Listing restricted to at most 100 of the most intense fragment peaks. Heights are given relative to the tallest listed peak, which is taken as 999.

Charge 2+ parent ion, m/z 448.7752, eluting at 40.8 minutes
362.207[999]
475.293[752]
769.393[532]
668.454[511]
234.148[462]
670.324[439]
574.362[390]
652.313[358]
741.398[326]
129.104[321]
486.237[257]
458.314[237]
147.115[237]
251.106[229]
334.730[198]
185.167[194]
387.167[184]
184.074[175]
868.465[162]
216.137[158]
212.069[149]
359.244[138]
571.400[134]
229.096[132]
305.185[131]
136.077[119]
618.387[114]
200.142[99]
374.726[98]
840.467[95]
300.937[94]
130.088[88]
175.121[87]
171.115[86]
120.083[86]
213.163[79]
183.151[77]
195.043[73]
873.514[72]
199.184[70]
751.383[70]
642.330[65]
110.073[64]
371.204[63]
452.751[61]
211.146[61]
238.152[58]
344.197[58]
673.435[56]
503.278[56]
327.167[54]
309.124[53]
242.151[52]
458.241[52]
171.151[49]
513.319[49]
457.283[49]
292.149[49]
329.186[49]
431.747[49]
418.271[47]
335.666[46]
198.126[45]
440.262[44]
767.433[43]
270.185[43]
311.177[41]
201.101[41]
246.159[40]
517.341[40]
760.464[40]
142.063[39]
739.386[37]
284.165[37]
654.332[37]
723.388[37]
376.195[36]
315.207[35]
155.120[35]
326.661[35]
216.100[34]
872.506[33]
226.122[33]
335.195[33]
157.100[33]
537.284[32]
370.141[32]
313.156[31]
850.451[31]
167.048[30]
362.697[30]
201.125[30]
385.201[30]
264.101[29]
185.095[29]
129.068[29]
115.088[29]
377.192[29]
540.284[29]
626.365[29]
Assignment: NNPLVLAR, 99%
Modified residues: none | Mass error: +13.3 ppm | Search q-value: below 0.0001 | Protein: Flavodoxin (KII88_09075, A0AB35G120) | Species: Leuconostoc gelidum | Neutral mass: 895.536 Da | Order not fixed by the main ion series: none
Matched peaks:
m/z 175.121: y1
m/z 201.101: a2
m/z 212.069: b2-NH3
m/z 229.096: b2
m/z 246.159: y2
m/z 309.124: b3-NH3
m/z 334.730: y6 2+
m/z 359.244: y3
m/z 440.262: prec-NH3 2+
m/z 458.314: y4
m/z 571.400: y5
m/z 668.454: y6

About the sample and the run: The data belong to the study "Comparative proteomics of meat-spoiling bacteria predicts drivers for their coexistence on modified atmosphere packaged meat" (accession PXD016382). Experimental condition: material: bacterial cells; medium: meat simulation medium; time: exponential growth phase. Protein cleavage by trypsin. MS instrument: Q Exactive HF-X | fragmentation: HCD.